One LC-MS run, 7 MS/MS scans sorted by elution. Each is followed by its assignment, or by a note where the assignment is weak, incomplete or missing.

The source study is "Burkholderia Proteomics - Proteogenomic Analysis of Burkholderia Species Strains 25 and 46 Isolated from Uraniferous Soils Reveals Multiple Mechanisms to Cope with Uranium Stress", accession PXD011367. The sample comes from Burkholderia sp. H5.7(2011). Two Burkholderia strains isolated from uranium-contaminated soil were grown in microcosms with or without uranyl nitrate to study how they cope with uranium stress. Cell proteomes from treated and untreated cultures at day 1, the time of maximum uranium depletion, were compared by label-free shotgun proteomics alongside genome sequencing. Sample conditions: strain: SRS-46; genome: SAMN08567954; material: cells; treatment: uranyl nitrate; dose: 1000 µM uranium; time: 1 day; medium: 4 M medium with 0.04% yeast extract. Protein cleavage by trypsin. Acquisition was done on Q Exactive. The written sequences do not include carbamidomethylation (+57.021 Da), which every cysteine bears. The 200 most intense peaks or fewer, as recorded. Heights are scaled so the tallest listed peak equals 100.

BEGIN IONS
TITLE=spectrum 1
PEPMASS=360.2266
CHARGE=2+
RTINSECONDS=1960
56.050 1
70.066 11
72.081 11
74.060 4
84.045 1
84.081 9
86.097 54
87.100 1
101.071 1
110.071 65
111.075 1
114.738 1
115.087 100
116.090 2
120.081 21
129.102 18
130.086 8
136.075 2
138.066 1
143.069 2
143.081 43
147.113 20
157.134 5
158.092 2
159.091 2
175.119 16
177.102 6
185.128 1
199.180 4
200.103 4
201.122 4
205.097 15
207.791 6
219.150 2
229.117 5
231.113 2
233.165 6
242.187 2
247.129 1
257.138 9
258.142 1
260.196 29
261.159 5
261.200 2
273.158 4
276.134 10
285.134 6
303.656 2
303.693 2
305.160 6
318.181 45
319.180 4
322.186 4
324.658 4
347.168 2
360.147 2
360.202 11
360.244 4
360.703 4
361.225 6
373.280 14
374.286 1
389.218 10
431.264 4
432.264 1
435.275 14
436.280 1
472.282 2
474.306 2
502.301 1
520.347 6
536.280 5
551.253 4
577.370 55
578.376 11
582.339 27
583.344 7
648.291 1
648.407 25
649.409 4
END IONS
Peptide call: AAGFLIK 0.50; alternatively AAGFLLK 0.50
The I/L forms fit the peaks equally well.
Precursor neutral mass: 718.439 Da
Peak annotations under the best match:
  84.081 Imm-K-NH3
  86.097 Imm-L/I
  87.100 Imm-L/I iso1
  115.087 a2
  116.090 a2 iso1
  120.081 Imm-F
  129.102 y1-H2O
  130.086 y1-NH3
  143.081 b2
  147.113 y1
  177.102 int(GF-CO)
  200.103 b3
  205.097 int(GF)
  233.165 int(FL-CO)
  242.187 y2-H2O
  260.196 y2
  261.159 int(FL)
  261.200 y2 iso1
  276.134 int(AGF)
  318.181 int(GFL)
  347.168 b4
  373.280 y3
  374.286 y3 iso1
  389.218 int(AGFL)
  431.264 int(GFLI)
  432.264 int(GFLI) iso1
  520.347 y4
  577.370 y5
  578.376 y5 iso1
  648.407 y6
  649.409 y6 iso1

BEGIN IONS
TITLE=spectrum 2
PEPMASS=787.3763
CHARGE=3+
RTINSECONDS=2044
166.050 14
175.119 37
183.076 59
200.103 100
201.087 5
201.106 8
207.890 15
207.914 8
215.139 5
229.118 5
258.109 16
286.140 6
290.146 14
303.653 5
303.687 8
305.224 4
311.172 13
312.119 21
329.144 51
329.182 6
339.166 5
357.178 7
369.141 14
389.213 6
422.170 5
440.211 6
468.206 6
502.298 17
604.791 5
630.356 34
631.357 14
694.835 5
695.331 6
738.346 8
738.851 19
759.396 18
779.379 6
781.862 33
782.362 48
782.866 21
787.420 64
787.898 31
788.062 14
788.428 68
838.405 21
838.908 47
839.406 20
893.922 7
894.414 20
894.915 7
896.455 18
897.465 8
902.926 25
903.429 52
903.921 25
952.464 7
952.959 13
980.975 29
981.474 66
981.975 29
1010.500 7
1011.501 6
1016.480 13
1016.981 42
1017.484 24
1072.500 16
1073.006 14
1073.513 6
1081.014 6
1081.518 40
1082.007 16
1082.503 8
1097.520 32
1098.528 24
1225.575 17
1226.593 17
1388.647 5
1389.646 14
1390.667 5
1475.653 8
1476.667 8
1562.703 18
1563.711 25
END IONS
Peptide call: AREAGAELSSFQSNHEGSLVDR 0.90
Calculated mass: 2359.1153 Da | Share of listed intensity explained: 20% | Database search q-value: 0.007 | Precursor neutral mass: 2359.107 Da
Peak annotations:
  175.119 y1
  290.146 y2
  389.213 y3
  502.298 y4
  694.835 y12²⁺
  695.331 y12²⁺ iso1
  738.346 y13²⁺
  781.862 y14²⁺
  782.362 y14²⁺ iso1
  782.866 y14²⁺ iso2
  838.405 y15²⁺
  893.922 y16-H2O²⁺
  894.414 y16-NH3²⁺
  894.915 y16-NH3²⁺ iso1
  902.926 y16²⁺
  903.429 y16²⁺ iso1
  1388.647 y12

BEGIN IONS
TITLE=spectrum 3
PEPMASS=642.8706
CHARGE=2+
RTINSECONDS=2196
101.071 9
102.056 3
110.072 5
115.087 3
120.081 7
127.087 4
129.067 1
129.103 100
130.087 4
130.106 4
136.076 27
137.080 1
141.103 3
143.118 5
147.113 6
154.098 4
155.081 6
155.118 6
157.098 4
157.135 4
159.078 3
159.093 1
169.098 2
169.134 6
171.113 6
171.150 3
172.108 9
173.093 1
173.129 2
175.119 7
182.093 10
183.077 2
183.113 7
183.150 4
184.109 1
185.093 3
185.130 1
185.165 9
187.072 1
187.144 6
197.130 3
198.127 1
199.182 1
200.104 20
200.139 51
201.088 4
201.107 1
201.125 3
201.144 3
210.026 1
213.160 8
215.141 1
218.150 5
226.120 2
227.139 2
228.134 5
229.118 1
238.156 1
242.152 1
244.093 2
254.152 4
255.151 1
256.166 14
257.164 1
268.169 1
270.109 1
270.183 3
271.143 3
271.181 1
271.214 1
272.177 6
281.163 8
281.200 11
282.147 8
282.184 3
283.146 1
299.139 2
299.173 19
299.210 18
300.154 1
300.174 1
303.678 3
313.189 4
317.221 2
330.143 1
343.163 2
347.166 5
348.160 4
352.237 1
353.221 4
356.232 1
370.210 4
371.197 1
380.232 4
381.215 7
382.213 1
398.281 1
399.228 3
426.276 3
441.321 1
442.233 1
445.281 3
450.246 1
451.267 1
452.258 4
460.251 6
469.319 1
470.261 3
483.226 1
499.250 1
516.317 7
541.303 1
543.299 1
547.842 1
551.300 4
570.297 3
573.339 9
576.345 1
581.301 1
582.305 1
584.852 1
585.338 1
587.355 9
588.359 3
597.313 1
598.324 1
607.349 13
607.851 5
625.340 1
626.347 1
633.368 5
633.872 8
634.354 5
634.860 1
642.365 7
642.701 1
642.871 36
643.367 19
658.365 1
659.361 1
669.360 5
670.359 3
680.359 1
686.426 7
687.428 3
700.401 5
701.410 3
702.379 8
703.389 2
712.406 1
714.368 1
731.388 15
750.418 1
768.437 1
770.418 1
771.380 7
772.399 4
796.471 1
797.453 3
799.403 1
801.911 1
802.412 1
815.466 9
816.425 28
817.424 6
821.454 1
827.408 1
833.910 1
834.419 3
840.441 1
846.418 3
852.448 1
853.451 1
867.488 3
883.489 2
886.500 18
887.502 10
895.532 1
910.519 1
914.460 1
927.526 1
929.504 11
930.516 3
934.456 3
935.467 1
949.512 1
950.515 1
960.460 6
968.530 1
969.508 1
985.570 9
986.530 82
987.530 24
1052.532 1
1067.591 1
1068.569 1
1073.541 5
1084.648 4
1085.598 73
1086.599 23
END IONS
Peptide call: AKVGLNELLRGD 0.99
Calculated mass: 1283.7197 Da | Share of listed intensity explained: 42% | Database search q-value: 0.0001 | Precursor neutral mass: 1283.727 Da
Peak annotations:
  102.056 Imm-E
  183.113 b2-NH3
  200.139 b2
  270.183 int(VGL)
  271.214 a3
  281.200 b3-H2O
  282.184 b3-NH3
  299.210 b3
  330.143 y3-NH3
  347.166 y3
  356.232 b4
  441.321 a5
  460.251 y4
  469.319 b5
  470.261 int(LNEL)
  543.299 y10²⁺
  547.842 b10²⁺
  573.339 y5
  576.345 b11²⁺
  607.349 y11²⁺
  607.851 y11²⁺ iso1
  633.872 parent-H2O²⁺
  634.354 parent-NH3²⁺
  634.860 parent-NH3²⁺ iso1
  642.871 parent²⁺
  643.367 parent²⁺ iso1
  702.379 y6
  703.389 y6 iso1
  712.406 b7
  799.403 y7-NH3
  816.425 y7
  817.424 y7 iso1
  929.504 y8
  930.516 y8 iso1
  968.530 y9-H2O
  969.508 y9-NH3
  986.530 y9
  987.530 y9 iso1
  1067.591 y10-H2O
  1068.569 y10-NH3
  1085.598 y10
  1086.599 y10 iso1
Likely co-fragmented peptide: QAVVAEVAAQVAK, 2+, precursor 642.37. Ions: y1 147.113, b2 200.104, y2 218.150, b3 299.173, y3 317.221, y4 445.281, y5 516.317, y6 587.355, b6 598.324, y8 815.466, y9 886.500, y10 985.570

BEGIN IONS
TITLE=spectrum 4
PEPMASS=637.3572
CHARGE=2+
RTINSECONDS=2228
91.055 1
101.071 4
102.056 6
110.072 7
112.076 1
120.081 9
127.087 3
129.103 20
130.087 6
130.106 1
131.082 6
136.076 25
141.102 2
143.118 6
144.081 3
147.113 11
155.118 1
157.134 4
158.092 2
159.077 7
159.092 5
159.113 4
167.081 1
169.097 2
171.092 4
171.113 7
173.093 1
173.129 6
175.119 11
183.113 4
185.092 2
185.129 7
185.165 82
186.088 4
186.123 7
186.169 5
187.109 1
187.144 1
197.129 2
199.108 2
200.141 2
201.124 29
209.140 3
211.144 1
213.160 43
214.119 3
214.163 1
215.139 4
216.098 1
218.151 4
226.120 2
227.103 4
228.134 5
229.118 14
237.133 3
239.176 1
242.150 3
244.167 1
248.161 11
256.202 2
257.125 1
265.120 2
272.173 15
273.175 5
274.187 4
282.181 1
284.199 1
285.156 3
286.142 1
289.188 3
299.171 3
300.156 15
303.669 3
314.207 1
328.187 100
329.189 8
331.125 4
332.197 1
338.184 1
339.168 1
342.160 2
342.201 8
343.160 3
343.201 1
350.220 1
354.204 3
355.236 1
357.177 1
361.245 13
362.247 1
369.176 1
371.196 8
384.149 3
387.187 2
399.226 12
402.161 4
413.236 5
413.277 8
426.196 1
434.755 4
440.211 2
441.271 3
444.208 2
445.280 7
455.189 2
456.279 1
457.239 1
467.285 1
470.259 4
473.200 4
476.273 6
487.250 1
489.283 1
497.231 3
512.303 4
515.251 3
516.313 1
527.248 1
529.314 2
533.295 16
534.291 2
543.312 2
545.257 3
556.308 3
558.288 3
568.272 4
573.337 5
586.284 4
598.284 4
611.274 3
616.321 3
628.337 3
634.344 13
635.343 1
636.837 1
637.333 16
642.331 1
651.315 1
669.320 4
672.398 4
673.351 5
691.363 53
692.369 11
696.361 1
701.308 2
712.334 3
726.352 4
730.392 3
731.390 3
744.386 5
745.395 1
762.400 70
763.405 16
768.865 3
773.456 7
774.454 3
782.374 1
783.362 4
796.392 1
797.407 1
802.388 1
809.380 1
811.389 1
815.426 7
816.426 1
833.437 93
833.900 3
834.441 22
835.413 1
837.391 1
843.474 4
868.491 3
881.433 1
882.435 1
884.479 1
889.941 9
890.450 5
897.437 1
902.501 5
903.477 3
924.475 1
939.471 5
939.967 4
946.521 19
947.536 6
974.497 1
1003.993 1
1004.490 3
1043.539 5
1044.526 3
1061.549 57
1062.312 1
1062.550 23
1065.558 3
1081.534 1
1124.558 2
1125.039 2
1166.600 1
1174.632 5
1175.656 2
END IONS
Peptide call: VLDIAAGTGDLTK 0.99
Calculated mass: 1272.6925 Da | Share of listed intensity explained: 65% | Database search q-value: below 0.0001 | Precursor neutral mass: 1272.700 Da
Peak annotations:
  129.103 y1-H2O
  130.087 y1-NH3
  130.106 y1-H2O iso1
  131.082 int(GT-CO)
  147.113 y1
  157.134 int(IA-CO)
  159.077 int(GT)
  185.129 int(IA)
  185.165 a2
  186.169 a2 iso1
  187.144 int(LT-CO)
  197.129 int(LT-H2O)
  201.124 int(LD-CO)
  213.160 b2
  214.163 b2 iso1
  215.139 int(LT)
  216.098 int(GTG)
  229.118 int(LD)
  248.161 y2
  286.142 int(GDL)
  300.156 int(DIA)
  328.187 b3
  329.189 b3 iso1
  331.125 int(GTGD)
  342.201 int(LDI)
  343.201 int(LDI) iso1
  361.245 y3
  362.247 y3 iso1
  371.196 int(DIAA)
  387.187 int(TGDL)
  413.277 a4
  441.271 b4
  476.273 y4
  512.303 b5
  533.295 y5
  634.344 y6
  635.343 y6 iso1
  673.351 y7-H2O
  691.363 y7
  692.369 y7 iso1
  744.386 y8-H2O
  745.395 y8-H2O iso1
  762.400 y8
  763.405 y8 iso1
  815.426 y9-H2O
  816.426 y9-H2O iso1
  833.437 y9
  834.441 y9 iso1
  946.521 y10
  1043.539 y11-H2O
  1044.526 y11-NH3
  1061.549 y11
  1062.550 y11 iso1
  1174.632 y12

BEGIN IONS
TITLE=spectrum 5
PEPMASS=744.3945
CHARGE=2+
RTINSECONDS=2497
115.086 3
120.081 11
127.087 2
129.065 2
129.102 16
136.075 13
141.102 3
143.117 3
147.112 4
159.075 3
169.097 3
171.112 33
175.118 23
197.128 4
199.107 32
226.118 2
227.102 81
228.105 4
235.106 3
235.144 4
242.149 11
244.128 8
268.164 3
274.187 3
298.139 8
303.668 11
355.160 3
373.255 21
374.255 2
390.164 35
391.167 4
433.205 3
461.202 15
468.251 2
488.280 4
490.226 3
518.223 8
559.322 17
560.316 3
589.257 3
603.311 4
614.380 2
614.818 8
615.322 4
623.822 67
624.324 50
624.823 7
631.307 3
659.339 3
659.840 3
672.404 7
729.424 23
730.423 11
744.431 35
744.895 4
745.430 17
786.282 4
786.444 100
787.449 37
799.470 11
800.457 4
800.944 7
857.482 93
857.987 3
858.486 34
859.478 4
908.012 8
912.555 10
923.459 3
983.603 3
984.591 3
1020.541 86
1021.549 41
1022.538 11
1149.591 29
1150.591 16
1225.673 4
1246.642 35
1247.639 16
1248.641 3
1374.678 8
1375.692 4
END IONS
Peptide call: IGAPEYAGGLADVVR 0.99
Calculated mass: 1486.7780 Da | Share of listed intensity explained: 83% | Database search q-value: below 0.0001 | Precursor neutral mass: 1486.774 Da
Peak annotations:
  129.065 int(GA)
  136.075 Imm-Y
  141.102 int(AP-CO)
  143.117 a2
  169.097 int(AP)
  171.112 b2
  175.118 y1
  199.107 int(PE-CO)
  226.118 int(GAP)
  227.102 int(PE)
  228.105 int(PE) iso1
  235.106 int(YA)
  242.149 b3
  274.187 y2
  298.139 int(APE)
  355.160 int(GAPE)
  373.255 y3
  374.255 y3 iso1
  390.164 int(PEY)
  391.167 int(PEY) iso1
  461.202 int(APEY)
  468.251 b5
  488.280 y4
  518.223 int(PEYAG)
  559.322 y5
  603.311 a6
  614.818 y12-H2O²⁺
  615.322 y12-H2O²⁺ iso1
  623.822 y12²⁺
  624.324 y12²⁺ iso1
  624.823 y12²⁺ iso2
  631.307 b6
  659.339 y13²⁺
  659.840 y13²⁺ iso1
  672.404 y6
  729.424 y7
  730.423 y7 iso1
  786.444 y8
  787.449 y8 iso1
  857.482 y9
  858.486 y9 iso1
  1020.541 y10
  1021.549 y10 iso1
  1149.591 y11
  1150.591 y11 iso1
  1246.642 y12
  1247.639 y12 iso1
  1248.641 y12 iso2
  1374.678 y14
  1375.692 y14 iso1

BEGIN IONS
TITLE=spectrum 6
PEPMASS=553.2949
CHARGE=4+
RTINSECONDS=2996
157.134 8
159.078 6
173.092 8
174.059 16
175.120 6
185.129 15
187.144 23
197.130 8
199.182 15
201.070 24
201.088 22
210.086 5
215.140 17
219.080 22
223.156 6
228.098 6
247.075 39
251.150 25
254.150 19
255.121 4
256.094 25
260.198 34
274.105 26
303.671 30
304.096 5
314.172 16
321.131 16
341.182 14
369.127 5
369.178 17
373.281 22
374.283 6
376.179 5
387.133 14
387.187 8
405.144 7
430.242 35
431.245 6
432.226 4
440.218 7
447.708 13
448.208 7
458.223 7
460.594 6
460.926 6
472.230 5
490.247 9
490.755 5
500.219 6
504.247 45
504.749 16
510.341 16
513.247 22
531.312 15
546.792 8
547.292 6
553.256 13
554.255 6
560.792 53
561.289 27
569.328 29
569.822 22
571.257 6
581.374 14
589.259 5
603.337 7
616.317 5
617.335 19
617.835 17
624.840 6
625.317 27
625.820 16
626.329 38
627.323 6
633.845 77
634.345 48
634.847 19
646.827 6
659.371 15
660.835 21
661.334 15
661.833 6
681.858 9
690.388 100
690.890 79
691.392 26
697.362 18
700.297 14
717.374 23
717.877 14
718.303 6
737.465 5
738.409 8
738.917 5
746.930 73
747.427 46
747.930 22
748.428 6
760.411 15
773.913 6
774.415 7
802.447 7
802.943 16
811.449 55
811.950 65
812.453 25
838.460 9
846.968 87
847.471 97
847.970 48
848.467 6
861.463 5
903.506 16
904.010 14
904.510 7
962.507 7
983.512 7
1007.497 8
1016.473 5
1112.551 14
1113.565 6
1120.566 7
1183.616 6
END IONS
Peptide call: MDGTLAELLEERDGVAHLLK 0.99
Calculated mass: 2209.1413 Da | Share of listed intensity explained: 62% | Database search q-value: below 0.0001 | Precursor neutral mass: 2209.150 Da
Peak annotations:
  157.134 int(LA-CO)
  159.078 int(GT)
  173.092 int(AE-CO)
  185.129 int(LA)
  187.144 y3²⁺
  197.130 int(TL-H2O)
  201.088 int(AE)
  215.140 int(TL)
  219.080 a2
  223.156 int(HL-CO)
  247.075 b2
  251.150 int(HL)
  256.094 int(DGT-H2O)
  260.198 y2
  274.105 int(DGT)
  304.096 b3
  314.172 int(LAE)
  373.281 y3
  374.283 y3 iso1
  387.133 b4-H2O
  387.187 int(DGTL)
  405.144 b4
  460.594 y12³⁺
  460.926 y12³⁺ iso1
  500.219 b5-H2O
  510.341 y4
  569.328 y10²⁺
  571.257 b6-H2O
  581.374 y5
  589.259 b6
  624.840 y11-H2O²⁺
  633.845 y11²⁺
  634.345 y11²⁺ iso1
  634.847 y11²⁺ iso2
  690.388 y12²⁺
  690.890 y12²⁺ iso1
  691.392 y12²⁺ iso2
  700.297 b7-H2O
  718.303 b7
  737.465 y7
  738.409 y13-NH3²⁺
  746.930 y13²⁺
  747.427 y13²⁺ iso1
  747.930 y13²⁺ iso2
  748.428 y13²⁺ iso3
  802.447 y14-H2O²⁺
  802.943 y14-NH3²⁺
  811.449 y14²⁺
  811.950 y14²⁺ iso1
  812.453 y14²⁺ iso2
  838.460 y15-NH3²⁺
  846.968 y15²⁺
  847.471 y15²⁺ iso1
  847.970 y15²⁺ iso2
  848.467 y15²⁺ iso3
  903.506 y16²⁺
  904.010 y16²⁺ iso1
  904.510 y16²⁺ iso2

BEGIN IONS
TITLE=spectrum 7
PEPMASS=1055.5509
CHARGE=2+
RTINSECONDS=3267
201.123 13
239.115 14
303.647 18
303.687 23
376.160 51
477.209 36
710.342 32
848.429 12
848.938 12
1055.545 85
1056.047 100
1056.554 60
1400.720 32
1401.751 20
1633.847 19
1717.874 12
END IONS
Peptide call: SIVDGTHPDLSVLSLVTHGY 0.90
Calculated mass: 2109.0742 Da | Share of listed intensity explained: 84% | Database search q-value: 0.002 | Precursor neutral mass: 2109.087 Da
Peak annotations:
  201.123 b2
  239.115 int(TH)
  376.160 y3
  477.209 y4
  710.342 b7
  848.429 y16²⁺
  1055.545 parent²⁺
  1056.047 parent²⁺ iso1
  1056.554 parent²⁺ iso2
  1400.720 y13
  1633.847 b16